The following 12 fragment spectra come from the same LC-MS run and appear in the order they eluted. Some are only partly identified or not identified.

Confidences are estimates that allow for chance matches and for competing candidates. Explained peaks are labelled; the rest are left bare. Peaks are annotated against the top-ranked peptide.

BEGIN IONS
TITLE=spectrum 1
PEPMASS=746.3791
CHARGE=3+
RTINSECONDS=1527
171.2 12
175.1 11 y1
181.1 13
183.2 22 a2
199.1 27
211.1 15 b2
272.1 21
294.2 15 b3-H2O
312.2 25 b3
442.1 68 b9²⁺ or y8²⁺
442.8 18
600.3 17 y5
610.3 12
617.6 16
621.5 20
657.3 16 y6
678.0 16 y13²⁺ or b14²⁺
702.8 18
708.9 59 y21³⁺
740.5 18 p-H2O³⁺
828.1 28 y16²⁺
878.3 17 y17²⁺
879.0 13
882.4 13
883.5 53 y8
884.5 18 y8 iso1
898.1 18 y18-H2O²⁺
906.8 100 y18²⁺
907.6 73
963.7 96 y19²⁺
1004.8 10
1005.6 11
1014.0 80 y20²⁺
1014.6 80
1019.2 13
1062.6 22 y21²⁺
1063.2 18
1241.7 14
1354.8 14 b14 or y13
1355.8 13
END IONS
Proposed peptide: LPTLGTGSRGEGVEPQ[+0.9840]GPEAQR
P(correct): 0.90
PTMs: deamidation on Q16
Backbone bonds with an ion: 10 of 21
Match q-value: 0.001
From protein: Periaxin (Prx, O55103)

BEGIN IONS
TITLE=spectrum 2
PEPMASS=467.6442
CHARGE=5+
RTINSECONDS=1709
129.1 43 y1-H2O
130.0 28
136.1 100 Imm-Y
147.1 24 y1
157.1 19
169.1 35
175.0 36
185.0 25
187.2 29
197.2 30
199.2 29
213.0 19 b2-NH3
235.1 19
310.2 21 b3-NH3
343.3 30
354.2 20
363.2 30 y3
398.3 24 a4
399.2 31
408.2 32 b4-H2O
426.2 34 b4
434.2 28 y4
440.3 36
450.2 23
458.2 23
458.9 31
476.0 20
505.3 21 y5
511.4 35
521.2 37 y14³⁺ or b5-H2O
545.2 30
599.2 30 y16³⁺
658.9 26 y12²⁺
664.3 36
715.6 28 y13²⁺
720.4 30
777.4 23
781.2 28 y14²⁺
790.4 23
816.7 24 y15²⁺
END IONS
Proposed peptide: QTPVLYAMLDHSRSTKAASEK via the M+1 peak
P(correct): 0.99
PTMs: none
Backbone bonds with an ion: 10 of 20
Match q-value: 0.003
From protein: Myelin protein P0 (Mpz, P27573)

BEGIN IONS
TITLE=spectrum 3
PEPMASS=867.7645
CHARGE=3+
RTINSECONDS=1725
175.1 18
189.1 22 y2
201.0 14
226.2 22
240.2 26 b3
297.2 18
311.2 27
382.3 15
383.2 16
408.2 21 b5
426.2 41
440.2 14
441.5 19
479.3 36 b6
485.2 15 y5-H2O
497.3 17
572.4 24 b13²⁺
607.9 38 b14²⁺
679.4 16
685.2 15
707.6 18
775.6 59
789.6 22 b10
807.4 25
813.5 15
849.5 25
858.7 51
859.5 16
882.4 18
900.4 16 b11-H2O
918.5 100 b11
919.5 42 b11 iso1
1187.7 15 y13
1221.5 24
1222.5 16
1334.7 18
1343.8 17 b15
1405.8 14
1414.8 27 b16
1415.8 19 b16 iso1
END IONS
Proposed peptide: APAPAAPAAAEPQAEAPAAAASSEQSVAV
P(correct): 0.90
PTMs: none
Backbone bonds with an ion: 10 of 28
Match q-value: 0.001
From protein: Brain acid soluble protein 1 (Basp1, Q91XV3)
Specificity: one end was not made by the enzyme

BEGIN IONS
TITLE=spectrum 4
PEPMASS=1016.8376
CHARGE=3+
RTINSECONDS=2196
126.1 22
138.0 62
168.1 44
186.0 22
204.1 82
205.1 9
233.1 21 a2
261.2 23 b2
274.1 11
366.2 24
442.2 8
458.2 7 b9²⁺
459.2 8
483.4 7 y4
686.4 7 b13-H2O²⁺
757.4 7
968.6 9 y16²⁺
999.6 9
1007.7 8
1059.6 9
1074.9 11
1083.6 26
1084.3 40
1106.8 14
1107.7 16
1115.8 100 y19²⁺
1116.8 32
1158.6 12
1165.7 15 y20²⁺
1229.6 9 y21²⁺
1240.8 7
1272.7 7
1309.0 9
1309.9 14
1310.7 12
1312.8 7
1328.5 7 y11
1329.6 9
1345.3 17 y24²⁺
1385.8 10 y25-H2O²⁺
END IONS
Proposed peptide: IFVGSSQVPVVFEN[+0.9840]TDLHSYVVM[+15.9949]NHGR
P(correct): 0.40
Also possible: IFVGSSQVPVVFENTDLHSYVVM[+15.9949]N[+0.9840]HGR (0.20)

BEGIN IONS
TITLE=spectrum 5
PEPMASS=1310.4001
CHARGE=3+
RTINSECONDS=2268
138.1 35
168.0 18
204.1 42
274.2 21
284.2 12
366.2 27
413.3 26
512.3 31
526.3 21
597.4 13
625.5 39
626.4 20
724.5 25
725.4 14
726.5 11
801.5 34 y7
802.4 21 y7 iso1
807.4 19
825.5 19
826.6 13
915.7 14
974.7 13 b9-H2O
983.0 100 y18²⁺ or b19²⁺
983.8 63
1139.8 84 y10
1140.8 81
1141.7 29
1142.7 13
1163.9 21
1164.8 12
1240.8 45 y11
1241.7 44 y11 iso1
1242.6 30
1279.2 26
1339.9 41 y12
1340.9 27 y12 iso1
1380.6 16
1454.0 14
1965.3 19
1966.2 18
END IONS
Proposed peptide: VEKPEGPRVAVGVGEVGFRVPSVEIVTPQLPTVEVEK via the M+2 peak
P(correct): 0.60

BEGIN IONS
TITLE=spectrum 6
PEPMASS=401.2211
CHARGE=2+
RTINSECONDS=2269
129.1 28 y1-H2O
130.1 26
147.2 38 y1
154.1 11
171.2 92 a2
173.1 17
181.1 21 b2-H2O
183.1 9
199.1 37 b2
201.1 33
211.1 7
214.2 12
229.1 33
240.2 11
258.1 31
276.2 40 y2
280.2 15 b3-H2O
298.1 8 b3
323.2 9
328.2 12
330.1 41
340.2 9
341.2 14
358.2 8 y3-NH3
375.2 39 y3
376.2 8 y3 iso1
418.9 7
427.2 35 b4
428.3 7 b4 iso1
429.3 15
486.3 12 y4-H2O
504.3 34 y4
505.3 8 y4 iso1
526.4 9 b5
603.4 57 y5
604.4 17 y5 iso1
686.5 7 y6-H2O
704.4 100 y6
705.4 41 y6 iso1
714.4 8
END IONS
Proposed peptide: PTVEVEK
P(correct): 0.99
PTMs: none
Backbone bonds with an ion: 6 of 6
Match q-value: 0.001
From protein: Periaxin (Prx, O55103)
Specificity: one end was not made by the enzyme

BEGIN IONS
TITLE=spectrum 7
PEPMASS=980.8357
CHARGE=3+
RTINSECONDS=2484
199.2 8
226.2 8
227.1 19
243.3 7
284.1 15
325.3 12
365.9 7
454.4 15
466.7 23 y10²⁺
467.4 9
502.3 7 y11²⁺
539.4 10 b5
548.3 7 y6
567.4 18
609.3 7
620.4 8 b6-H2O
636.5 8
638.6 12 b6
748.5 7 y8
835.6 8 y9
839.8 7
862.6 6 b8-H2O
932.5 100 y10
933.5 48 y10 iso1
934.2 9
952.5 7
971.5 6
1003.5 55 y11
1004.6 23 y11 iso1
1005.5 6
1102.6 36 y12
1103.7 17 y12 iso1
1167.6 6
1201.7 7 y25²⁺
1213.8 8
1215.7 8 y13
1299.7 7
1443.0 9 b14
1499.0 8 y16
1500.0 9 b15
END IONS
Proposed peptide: ISLPQVELASFGEAGPEIVAPSAEGTAGSR
P(correct): 0.90
PTMs: none
Backbone bonds with an ion: 11 of 29
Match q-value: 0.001
From protein: Periaxin (Prx, O55103)
Specificity: one end was not made by the enzyme

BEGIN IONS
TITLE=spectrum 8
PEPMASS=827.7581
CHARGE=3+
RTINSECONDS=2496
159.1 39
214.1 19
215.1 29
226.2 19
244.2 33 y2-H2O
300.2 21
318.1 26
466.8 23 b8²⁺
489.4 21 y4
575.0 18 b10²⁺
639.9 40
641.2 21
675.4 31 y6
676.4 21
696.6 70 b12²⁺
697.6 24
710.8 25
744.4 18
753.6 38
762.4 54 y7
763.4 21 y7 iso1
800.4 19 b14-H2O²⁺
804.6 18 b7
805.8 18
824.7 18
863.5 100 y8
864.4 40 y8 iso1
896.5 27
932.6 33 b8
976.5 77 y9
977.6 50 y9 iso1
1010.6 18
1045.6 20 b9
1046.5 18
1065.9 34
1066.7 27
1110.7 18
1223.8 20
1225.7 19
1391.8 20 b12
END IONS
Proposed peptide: IPQSHIQQICENILTSGENLSR via the M+1 peak
P(correct): 0.99
PTMs: none
Backbone bonds with an ion: 10 of 21
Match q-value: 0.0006
From protein: Glutathione S-transferase LANCL1 (Lancl1, O89112)

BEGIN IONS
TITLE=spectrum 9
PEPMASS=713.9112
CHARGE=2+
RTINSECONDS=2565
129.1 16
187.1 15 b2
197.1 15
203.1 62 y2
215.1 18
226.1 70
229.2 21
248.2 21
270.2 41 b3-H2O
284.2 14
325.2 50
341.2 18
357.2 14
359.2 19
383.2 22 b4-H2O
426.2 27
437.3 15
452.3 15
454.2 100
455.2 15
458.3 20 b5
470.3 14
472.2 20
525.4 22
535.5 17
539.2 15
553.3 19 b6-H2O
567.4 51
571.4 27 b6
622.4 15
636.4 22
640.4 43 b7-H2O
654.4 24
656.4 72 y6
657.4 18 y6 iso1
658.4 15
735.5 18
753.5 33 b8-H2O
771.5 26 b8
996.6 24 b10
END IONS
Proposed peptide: VSTLGISLPQVELA
P(correct): 0.99
PTMs: none
Backbone bonds with an ion: 6 of 13
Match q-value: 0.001
From protein: Periaxin (Prx, O55103)
Specificity: one end was not made by the enzyme

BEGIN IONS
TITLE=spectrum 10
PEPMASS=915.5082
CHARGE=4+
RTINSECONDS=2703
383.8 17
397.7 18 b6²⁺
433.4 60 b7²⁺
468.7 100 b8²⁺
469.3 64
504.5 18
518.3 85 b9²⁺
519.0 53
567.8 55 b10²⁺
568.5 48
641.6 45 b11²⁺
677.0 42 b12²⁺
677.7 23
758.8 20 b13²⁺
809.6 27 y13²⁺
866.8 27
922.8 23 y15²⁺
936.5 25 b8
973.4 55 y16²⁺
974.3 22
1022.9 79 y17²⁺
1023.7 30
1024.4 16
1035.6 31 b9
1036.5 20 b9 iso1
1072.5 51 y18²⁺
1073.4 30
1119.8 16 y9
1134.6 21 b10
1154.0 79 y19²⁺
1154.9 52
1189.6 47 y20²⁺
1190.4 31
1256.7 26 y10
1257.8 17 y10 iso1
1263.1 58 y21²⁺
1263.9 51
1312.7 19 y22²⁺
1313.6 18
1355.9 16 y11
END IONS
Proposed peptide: HYHENIAAVVFAYVVTLIYVVHAVFSLIRWK via the M+1 peak
P(correct): 0.99
PTMs: none
Backbone bonds with an ion: 15 of 30
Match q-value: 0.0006
From protein: Myelin and lymphocyte protein (Mal, O09198)

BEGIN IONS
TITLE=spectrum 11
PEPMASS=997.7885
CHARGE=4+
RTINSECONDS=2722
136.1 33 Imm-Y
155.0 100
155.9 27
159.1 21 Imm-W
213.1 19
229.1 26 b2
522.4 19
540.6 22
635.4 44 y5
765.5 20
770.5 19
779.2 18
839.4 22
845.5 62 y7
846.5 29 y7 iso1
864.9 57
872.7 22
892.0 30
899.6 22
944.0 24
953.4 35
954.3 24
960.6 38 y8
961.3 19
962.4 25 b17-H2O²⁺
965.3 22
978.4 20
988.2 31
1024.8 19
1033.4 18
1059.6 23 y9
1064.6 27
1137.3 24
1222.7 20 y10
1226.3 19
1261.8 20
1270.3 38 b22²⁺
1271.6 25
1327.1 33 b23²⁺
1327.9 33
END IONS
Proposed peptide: MPPWVNIWLLGSICLSMSLHFLILYVDPLPMIFK via the M+1 peak
P(correct): 0.90
PTMs: none
Backbone bonds with an ion: 8 of 33
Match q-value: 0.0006
From protein: Sarcoplasmic/endoplasmic reticulum calcium ATPase 1 (Atp2a1, Q8R429)

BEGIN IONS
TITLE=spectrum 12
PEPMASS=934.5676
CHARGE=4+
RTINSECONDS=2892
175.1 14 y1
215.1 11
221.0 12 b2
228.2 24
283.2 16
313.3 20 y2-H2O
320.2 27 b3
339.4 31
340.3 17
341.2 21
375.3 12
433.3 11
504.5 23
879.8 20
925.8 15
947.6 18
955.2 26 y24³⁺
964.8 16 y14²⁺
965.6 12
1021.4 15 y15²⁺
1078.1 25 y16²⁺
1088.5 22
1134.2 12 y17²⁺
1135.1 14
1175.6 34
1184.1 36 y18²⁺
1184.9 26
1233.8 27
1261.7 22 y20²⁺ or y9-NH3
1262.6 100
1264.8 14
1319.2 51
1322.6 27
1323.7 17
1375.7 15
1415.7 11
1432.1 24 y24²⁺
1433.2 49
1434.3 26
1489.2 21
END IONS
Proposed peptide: YGVVLGAVIGGILGVVLLLLLLFYLIRYCWLRR via the M+1 peak
P(correct): 0.35

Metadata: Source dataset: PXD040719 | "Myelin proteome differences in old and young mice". Sample organism: Mus musculus. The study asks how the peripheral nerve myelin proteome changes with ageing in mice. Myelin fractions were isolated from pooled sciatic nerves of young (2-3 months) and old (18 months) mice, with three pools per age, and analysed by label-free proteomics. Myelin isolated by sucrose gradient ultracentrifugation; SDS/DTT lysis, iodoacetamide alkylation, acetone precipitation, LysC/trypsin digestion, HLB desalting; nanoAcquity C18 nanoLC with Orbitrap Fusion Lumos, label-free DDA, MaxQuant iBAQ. The sample: strain: C57BL/6J; material: sciatic nerve myelin fraction (pooled nerves); extract: myelin isolated by sucrose gradient ultracentrifugation. The peptides result from digestion with trypsin. Spectra were acquired by HCD fragmentation; the instrument was Orbitrap Fusion Lumos. Fragments were measured at unit resolution, so match them within 0.5 m/z.